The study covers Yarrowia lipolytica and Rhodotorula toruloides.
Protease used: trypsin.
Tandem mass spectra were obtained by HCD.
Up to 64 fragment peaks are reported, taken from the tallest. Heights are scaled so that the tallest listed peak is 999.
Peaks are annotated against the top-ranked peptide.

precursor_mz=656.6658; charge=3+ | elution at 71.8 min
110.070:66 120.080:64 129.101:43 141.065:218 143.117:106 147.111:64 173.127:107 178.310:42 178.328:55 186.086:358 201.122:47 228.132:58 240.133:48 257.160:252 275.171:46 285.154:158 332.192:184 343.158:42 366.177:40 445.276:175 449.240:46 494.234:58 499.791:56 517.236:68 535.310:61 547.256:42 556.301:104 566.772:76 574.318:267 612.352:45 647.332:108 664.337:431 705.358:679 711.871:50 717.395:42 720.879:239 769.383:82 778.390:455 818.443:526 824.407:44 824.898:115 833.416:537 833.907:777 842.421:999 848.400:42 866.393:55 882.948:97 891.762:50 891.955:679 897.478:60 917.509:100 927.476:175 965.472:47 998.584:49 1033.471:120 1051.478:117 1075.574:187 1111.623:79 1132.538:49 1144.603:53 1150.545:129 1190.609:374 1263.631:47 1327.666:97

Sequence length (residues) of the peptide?
It contains 20 residues.

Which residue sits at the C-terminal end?
K (lysine).

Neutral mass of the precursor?
1966.976 Da, which is the difference m/z − 1.00728 multiplied by 3.

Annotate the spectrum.
147.11 y(1)
275.17 y(3)
332.19 y(4)
445.28 y(5)
574.32 y(6)
705.36 y(7)
818.44 y(8)
917.51 y(9)
1075.57 y(11)
1190.61 y(12)
1327.67 y(13)
664.34 y(13)++
720.88 y(14)++
842.42 y(16)++
891.96 y(17)++
927.48 y(18)++
186.09 b(3)
285.15 b(4)
778.39 b(8)
1051.48 b(11)
1150.55 b(12)
1263.63 b(13)
129.10 y(1)-H2O
201.12 y(2)-NH3
257.16 y(3)-H2O
711.87 y(14)-H2O++
769.38 y(15)-H2O++
833.42 y(16)-H2O++
833.91 y(16)-NH3++
882.95 y(17)-H2O++
1033.47 b(11)-H2O
517.24 b(11)-H2O++
1132.54 b(12)-H2O
566.77 b(12)-H2O++
228.13 int VQ
343.16 int VQD
366.18 int DIH
494.23 int QDIH
110.07 imm(H)

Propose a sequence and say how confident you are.
GGAVQDIHN[+0.9840]GTVLMELGGAK
Chance of being right: 98%

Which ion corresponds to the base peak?
m/z 842.421: y(16)++, the last 16 residues (QDIHNGTVLMELGGAK), charge 2+.

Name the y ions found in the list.
y1, y3, y4, y5, y6, y7, y8, y9, y11, y12, y13, y14, y16, y17 and y18.

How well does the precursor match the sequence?
From the calculated m/z, 656.6667, an error of -1.3 ppm follows.